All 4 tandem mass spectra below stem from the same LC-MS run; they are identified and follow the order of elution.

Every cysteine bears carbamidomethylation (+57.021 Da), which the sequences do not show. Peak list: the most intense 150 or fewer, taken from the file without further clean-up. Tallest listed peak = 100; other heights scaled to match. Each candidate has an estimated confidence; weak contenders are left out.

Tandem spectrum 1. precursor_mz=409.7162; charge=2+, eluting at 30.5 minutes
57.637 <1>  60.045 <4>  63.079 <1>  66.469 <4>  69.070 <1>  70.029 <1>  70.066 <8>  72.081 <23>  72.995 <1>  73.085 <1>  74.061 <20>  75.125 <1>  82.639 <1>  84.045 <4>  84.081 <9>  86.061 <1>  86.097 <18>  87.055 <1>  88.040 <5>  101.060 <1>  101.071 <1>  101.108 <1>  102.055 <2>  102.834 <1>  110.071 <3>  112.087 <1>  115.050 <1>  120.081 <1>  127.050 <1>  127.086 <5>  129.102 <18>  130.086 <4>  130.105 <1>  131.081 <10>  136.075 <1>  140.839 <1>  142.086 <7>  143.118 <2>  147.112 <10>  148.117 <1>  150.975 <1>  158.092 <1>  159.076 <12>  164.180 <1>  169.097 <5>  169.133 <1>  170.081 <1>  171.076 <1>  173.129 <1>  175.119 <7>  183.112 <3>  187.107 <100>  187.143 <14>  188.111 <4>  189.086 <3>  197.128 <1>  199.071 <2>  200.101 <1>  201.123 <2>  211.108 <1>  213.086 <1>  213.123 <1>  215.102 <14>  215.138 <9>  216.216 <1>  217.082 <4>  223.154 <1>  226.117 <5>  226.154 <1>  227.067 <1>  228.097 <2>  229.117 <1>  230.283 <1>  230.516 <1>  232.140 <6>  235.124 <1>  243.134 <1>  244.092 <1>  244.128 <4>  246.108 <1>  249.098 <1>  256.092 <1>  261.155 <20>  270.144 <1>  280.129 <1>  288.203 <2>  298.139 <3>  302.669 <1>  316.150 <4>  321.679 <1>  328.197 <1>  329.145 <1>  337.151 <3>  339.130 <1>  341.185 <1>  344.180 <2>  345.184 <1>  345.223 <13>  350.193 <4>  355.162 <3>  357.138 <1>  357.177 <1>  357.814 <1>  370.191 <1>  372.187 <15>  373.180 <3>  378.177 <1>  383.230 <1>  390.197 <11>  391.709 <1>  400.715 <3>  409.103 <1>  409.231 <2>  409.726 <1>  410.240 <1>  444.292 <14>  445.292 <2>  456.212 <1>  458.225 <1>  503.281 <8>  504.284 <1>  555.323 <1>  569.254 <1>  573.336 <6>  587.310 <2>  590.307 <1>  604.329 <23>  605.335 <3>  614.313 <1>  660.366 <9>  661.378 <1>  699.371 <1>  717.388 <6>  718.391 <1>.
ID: DVTIENK
Confidence: 98%
Alternative assignments: none
Marked peaks: y1 at 147.11, y2 at 261.16, y3 at 390.20, y4 at 503.28, y5 at 604.33, y5^2+ at 302.67, b2 at 215.10, b3 at 316.15, y1-18 at 129.10, y1-17 at 130.09, y2-17 at 244.13, y3-18 at 372.19, b3-18 at 298.14, a1 at 88.04, a2 at 187.11, VT-28 internal at 173.13, VT-18 internal at 183.11, TI-28 internal at 187.14, TI-18 internal at 197.13, VT internal at 201.12, TI internal at 215.14, IE internal at 243.13, EN internal at 244.09, TIE internal at 344.18, IEN internal at 357.18, TIEN internal at 458.23, Imm-V at 72.08, Imm-T at 74.06, Imm-E-18 at 84.05, Imm-K-17 at 84.08, Imm-L/I at 86.10, Imm-N at 87.06, Imm-K at 101.11, Imm-E at 102.06, Imm-V isotope at 73.09, y1-18 isotope at 130.11, y1 isotope at 148.12, a2 isotope at 188.11, TIE internal isotope at 345.18, y4 isotope at 504.28, y5 isotope at 605.34

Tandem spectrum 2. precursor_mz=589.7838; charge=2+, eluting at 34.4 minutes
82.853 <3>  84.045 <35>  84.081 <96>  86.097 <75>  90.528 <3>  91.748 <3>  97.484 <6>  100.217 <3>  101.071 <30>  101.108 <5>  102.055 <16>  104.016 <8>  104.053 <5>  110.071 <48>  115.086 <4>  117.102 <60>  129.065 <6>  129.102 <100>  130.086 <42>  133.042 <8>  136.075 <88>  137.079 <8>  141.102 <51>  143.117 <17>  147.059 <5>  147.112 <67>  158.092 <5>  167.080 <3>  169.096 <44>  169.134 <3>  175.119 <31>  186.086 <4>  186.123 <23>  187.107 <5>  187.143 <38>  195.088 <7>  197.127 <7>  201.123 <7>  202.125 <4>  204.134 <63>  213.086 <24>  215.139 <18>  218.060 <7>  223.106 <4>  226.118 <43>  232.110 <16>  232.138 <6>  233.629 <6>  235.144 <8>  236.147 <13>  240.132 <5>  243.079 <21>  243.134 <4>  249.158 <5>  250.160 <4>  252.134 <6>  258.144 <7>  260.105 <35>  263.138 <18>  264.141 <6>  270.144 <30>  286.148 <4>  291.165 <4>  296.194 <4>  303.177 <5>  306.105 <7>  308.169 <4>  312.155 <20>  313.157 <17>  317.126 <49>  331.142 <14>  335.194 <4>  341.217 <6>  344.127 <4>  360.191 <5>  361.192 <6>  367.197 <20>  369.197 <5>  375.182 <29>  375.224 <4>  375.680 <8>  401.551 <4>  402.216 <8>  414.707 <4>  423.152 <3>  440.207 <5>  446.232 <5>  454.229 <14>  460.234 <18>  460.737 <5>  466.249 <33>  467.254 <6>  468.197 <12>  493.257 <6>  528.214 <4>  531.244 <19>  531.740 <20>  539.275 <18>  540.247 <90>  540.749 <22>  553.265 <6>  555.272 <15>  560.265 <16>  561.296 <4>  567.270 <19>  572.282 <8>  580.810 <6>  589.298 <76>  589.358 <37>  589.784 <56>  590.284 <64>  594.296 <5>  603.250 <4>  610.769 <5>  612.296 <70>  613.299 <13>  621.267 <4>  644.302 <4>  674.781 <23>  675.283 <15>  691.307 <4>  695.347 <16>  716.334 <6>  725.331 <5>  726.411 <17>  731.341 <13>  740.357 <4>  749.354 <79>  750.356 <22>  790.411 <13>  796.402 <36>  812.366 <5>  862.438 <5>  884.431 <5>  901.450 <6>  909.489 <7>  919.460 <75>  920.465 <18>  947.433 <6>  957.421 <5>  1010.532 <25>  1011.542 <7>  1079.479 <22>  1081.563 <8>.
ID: VCGLHGTSYGK
Confidence: 99%
Alternative assignments: none
Marked peaks: y1 at 147.11, y2 at 204.13, y3 at 367.20, y4 at 454.23, y5 at 555.27, y6 at 612.30, y7 at 749.35, y7^2+ at 375.18, y8 at 862.44, y9 at 919.46, y9^2+ at 460.23, y10 at 1079.48, y10^2+ at 540.25, b2 at 260.11, b3 at 317.13, b5 at 567.27, b7 at 725.33, b8 at 812.37, y1-18 at 129.10, y1-17 at 130.09, y2-18 at 186.12, y2-17 at 187.11, y7-18 at 731.34, y9-18 at 901.45, y10-18^2+ at 531.24, y10-17^2+ at 531.74, b9-18 at 957.42, a2 at 232.11, a5 at 539.28, prec^2+ at 589.78, HG internal at 195.09, CG internal at 218.06, GLH internal at 308.17, CGL internal at 331.14, CGLH internal at 468.20, Imm-K-17 at 84.08, Imm-L/I at 86.10, Imm-K at 101.11, Imm-H at 110.07, Imm-C(cam) at 133.04, Imm-Y at 136.08, Imm-Y isotope at 137.08, y7^2+ isotope at 375.68, y9^2+ isotope at 460.74, y10^2+ isotope at 540.75, prec^2+ isotope at 590.28, y6 isotope at 613.30, y7 isotope at 750.36, y9 isotope at 920.47

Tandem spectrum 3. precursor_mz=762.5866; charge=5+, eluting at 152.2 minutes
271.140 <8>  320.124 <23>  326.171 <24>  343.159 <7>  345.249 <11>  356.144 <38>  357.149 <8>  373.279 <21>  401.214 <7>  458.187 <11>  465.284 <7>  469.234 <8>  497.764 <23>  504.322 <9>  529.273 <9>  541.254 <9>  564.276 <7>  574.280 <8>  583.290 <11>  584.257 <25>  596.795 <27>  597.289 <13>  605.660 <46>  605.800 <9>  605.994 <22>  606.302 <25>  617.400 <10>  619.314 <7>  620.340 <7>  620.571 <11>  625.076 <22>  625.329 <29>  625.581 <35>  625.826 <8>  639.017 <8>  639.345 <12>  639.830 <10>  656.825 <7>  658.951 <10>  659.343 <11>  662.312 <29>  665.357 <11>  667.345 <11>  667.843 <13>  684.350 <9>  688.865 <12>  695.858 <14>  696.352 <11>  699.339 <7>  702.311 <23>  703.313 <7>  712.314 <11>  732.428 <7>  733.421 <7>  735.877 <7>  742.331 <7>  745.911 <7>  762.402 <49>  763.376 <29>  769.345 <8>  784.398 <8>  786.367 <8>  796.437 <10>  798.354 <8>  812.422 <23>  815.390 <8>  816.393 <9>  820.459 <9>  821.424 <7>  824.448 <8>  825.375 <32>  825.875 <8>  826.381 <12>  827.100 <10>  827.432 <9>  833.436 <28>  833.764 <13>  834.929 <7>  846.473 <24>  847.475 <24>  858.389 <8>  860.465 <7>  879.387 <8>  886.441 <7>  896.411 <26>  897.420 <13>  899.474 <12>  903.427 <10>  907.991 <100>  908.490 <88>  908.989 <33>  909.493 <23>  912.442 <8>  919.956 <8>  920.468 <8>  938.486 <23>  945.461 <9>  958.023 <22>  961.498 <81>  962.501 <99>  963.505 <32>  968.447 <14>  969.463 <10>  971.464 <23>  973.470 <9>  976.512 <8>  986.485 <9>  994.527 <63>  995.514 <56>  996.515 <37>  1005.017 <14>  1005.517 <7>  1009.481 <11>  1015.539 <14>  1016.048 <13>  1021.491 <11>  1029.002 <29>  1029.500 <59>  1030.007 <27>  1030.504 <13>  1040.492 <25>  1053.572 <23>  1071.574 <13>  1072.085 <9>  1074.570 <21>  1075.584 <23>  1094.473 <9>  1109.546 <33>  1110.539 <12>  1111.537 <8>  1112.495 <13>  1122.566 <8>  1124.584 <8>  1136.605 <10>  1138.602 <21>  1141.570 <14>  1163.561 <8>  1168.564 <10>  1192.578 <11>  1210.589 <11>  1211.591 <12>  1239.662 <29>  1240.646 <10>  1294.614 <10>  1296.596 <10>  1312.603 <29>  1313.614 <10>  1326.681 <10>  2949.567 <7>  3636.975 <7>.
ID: SLSMWHGLGAQGSPEELDVPLDLHTAASIGQHEVVK
Confidence: 90%
Alternative assignments: none
Marked peaks: y3 at 345.25, y7 at 796.44, y11 at 1138.60, y12 at 1239.66, y12^2+ at 620.34, y13^2+ at 688.87, y17^2+ at 907.99, y17^3+ at 605.66, y20^2+ at 1071.57, b6 at 742.33, b8 at 912.44, b9 at 969.46, b10 at 1040.49, b11 at 1168.56, b13 at 1312.60, y17-17^2+ at 899.47, y23-17^2+ at 1240.65, b13-18 at 1294.61, b16-18^2+ at 825.38, PLD internal at 326.17, PEE internal at 356.14, PEELD internal at 584.26, PEE internal isotope at 357.15, y17^3+ isotope at 605.99, b16-18^2+ isotope at 825.88, b16-18^2+ 2nd isotope at 826.38, y17^2+ isotope at 908.49, y17^2+ 2nd isotope at 908.99, y17^2+ 3rd isotope at 909.49, y20^2+ isotope at 1072.09, b13 isotope at 1313.61

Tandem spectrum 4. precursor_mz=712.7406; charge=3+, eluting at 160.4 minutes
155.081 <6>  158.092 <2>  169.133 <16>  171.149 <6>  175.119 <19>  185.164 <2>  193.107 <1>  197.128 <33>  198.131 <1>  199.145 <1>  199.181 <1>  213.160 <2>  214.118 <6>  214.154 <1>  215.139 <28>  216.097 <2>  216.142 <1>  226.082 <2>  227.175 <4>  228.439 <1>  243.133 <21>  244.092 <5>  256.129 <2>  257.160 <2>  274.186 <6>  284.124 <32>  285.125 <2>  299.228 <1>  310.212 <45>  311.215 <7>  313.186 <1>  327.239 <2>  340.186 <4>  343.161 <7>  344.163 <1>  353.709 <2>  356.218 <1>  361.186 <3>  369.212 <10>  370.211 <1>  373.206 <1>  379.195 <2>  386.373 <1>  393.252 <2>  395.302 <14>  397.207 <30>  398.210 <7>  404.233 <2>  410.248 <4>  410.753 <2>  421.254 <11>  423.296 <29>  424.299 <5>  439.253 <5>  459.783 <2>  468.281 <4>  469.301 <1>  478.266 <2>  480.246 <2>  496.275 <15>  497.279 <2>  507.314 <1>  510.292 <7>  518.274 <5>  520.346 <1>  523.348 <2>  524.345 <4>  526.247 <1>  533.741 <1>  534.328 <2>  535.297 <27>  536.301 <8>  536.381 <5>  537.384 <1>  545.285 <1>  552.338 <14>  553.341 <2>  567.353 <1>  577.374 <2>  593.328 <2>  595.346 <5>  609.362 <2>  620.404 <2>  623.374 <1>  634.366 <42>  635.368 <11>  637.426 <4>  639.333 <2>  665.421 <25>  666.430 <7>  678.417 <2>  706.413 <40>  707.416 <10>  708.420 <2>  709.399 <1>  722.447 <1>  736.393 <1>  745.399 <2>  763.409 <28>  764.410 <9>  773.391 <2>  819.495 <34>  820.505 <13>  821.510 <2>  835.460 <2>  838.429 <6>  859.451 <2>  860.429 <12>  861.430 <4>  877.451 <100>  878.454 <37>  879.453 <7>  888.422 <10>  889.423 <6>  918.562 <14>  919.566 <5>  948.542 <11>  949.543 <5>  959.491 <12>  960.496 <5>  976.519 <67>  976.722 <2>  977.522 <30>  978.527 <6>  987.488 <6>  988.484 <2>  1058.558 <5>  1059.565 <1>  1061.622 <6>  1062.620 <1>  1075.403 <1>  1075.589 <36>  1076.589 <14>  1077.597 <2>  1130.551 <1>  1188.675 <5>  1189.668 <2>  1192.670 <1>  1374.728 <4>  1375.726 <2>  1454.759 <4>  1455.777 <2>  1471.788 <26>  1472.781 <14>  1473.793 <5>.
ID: LEPVLLPGEIVVNEVNFVR
Confidence: 99%
Alternative assignments: none
Marked peaks: y1 at 175.12, y2 at 274.19, y3 at 421.25, y4 at 535.30, y5 at 634.37, y6 at 763.41, y7 at 877.45, y8 at 976.52, y9 at 1075.59, y10 at 1188.68, y12 at 1374.73, y13 at 1471.79, y13^2+ at 736.39, b2 at 243.13, b3 at 340.19, b4 at 439.25, b5 at 552.34, b6 at 665.42, b8 at 819.50, b9 at 948.54, b10 at 1061.62, y1-17 at 158.09, y2-17 at 257.16, y3-17 at 404.23, y4-17 at 518.27, y6-18 at 745.40, y6-18^2+ at 373.21, y7-17 at 860.43, y8-17 at 959.49, y8-17^2+ at 480.25, y9-17 at 1058.56, y13-17 at 1454.76, b5-18 at 534.33, a2 at 215.14, a5 at 524.35, a6 at 637.43, PG internal at 155.08, PV-28 internal at 169.13, VV-28 internal at 171.15, VL-28 internal at 185.16, PV internal at 197.13, VV internal at 199.15, LL-28 internal at 199.18, VL internal at 213.16, VN internal at 214.12, NE-28 internal at 216.10, NE-18 internal at 226.08, LL internal at 227.18, NE internal at 244.09, PGE internal at 284.12, PVL internal at 310.21, VVN internal at 313.19, VNE internal at 343.16, VNF internal at 361.19, LPGE internal at 397.21, PVLL internal at 423.30, PGEIV internal at 496.28, PVLLP internal at 520.35, PVLLPG internal at 577.37, PGEIVV internal at 595.35, PV internal isotope at 198.13, a2 isotope at 216.14, PGE internal isotope at 285.13, PVL internal isotope at 311.22, VNE internal isotope at 344.16, LPGE internal isotope at 398.21, PVLL internal isotope at 424.30, PGEIV internal isotope at 497.28, y4 isotope at 536.30, b5 isotope at 553.34, y5 isotope at 635.37, b6 isotope at 666.43, y6 isotope at 764.41, b8 isotope at 820.51, b8 2nd isotope at 821.51, y7-17 isotope at 861.43, y7 isotope at 878.45, y7 2nd isotope at 879.45, b9 isotope at 949.54, y8-17 isotope at 960.50, y8 isotope at 977.52, y8 2nd isotope at 978.53, y9-17 isotope at 1059.57, b10 isotope at 1062.62, y9 isotope at 1076.59, y9 2nd isotope at 1077.60, y12 isotope at 1375.73, y13 isotope at 1472.78, y13 2nd isotope at 1473.79

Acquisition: Species: Mus musculus. Sample conditions: strain: Pkd1 flox/flox; Pax8rtTA; TetOCre; material: primary kidney cell culture; extract: anti-Anks3 immunoprecipitate, 75 kDa gel band. The peptides result from digestion with trypsin. Measurements were performed with Q Exactive Plus as the instrument.